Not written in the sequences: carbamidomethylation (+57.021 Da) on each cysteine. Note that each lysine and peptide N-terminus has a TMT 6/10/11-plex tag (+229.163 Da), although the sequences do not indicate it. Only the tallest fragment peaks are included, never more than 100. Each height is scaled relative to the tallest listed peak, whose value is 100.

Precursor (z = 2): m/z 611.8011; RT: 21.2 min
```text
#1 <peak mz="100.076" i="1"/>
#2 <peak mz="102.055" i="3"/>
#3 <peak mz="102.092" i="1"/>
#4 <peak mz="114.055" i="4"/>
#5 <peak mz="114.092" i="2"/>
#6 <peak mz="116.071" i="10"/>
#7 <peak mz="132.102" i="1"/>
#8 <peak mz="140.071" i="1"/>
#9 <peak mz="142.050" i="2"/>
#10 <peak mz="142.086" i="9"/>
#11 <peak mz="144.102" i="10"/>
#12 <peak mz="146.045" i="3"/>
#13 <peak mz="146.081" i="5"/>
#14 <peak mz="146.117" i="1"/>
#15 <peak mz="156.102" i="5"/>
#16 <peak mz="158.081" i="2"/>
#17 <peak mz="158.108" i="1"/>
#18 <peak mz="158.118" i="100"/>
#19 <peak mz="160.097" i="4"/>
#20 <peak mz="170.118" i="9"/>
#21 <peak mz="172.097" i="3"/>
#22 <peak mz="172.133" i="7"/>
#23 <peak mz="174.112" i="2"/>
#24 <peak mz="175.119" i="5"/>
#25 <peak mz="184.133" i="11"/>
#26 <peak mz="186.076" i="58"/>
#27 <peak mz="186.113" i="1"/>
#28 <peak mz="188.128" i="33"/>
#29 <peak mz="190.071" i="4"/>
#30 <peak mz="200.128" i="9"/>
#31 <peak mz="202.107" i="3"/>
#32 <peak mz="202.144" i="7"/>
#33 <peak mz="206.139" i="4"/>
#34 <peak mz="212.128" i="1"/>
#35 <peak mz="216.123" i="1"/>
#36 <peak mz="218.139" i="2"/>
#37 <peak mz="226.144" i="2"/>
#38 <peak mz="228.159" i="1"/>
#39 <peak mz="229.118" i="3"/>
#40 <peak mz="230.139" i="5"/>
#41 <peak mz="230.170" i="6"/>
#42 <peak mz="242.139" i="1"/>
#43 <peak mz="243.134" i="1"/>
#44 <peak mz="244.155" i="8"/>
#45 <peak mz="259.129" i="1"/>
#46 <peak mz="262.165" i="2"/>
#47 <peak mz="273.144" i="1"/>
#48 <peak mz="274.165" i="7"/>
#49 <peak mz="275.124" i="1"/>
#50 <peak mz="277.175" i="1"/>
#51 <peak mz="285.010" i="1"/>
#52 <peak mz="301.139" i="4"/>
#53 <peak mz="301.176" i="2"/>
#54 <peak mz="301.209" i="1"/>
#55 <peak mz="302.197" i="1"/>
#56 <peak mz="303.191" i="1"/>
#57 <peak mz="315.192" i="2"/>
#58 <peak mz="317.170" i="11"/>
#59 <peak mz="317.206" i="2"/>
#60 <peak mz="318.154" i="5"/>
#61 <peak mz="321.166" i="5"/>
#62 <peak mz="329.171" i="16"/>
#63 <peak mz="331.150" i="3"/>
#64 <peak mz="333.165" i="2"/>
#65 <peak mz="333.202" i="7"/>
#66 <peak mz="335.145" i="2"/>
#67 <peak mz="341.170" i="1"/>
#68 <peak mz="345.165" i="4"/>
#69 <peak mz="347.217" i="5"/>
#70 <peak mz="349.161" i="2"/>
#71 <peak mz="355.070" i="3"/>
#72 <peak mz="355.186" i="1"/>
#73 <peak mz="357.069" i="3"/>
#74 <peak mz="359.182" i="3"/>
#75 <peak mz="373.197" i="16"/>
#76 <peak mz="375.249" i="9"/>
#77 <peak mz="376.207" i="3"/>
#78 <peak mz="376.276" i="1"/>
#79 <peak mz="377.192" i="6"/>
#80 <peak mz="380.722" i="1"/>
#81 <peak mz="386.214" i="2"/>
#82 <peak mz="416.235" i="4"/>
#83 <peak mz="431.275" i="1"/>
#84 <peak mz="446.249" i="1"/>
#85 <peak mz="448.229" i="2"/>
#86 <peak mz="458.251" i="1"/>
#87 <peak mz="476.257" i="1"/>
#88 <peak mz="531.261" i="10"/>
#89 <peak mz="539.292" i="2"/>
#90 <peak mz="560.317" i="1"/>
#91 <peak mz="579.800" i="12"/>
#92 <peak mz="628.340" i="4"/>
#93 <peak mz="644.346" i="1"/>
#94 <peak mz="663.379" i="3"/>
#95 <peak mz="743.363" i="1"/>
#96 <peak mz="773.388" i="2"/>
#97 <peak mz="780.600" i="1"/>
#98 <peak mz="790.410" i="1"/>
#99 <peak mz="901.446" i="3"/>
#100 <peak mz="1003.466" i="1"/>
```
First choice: ADDIEQM(ox)R
Assignment confidence: probable, 90%
Modifications: oxidation on M7; Elemental formula: C46[13C]4H84N13[15N]O19S; Mass error: +1.1 ppm; Intensity explained: 10%; Cleavages seen: 7 of 7; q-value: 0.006; Neutral mass: 1221.588 Da
Peak annotations:
102.06 immonium E
175.12 y1
230.17 intact tag
301.21 b1
386.21 y3-CH4SO
416.24 b2
531.26 b3
579.80 precursor-CH4SO(2+)
628.34 y5-CH4SO
644.35 b4
773.39 b5
901.45 b6

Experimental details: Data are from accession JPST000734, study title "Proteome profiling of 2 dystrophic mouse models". The specimen is from Mus musculus. Cleaved with trypsin. Precursors were fragmented using HCD; instrument: Q Exactive.